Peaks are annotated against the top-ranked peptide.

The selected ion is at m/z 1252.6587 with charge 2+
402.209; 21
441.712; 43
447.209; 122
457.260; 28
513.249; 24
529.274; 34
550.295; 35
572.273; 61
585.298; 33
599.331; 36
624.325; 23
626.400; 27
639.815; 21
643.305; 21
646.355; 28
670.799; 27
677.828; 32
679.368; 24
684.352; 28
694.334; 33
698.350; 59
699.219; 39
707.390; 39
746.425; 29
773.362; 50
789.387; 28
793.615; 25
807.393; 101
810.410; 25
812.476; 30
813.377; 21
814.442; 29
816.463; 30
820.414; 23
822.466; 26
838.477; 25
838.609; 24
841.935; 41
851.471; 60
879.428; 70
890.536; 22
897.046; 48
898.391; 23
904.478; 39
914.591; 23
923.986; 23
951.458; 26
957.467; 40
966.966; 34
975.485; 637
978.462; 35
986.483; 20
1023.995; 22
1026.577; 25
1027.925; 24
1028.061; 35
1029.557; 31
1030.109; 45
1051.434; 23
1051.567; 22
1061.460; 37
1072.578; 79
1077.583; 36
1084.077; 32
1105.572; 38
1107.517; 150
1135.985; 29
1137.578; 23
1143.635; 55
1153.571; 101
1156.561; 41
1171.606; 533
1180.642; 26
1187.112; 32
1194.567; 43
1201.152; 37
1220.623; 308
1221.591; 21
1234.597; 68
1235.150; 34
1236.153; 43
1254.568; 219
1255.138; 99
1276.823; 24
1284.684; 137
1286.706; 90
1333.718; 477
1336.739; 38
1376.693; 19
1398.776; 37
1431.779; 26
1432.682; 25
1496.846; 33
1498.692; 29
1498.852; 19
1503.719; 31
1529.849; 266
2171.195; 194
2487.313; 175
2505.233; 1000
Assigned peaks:
mz,ion
807.39,y8
975.49,y10
1171.61,y12
1284.68,y13
1496.85,y15
550.30,b5
879.43,b9
1220.62,b12
1333.72,b13
1529.85,b15
1029.56,b20++
2171.20,b21
643.31,y7-NH3
789.39,y8-H2O
957.47,y10-H2O
1077.58,b21-NH3++
529.27,int(PAFNV)
Ranking:
- HIADLAGNSEVILPVPAFNVINGGS [90%]
Chemical formula: C112H178N30O35
Calculated mass: 2503.3071 Da
Share of listed intensity explained: 40%
Protein: Alpha-enolase (ENO1, P06733)
Location: 133-157
Precursor neutral mass: 2503.303 Da
Peptide ends: one end was not made by the enzyme
Order taken from the database: H1-L5, A6-S9, V11-I12, P14-V15, P16-A17, F18-V20, N22-S25

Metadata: Species sampled: Homo sapiens. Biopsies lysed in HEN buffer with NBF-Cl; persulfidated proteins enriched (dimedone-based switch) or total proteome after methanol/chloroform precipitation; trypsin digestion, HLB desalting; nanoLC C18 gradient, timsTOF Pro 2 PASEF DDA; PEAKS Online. Recorded for this sample: material: esophageal biopsy. The enzyme used for digestion was trypsin. Measured on timsTOF Pro 2.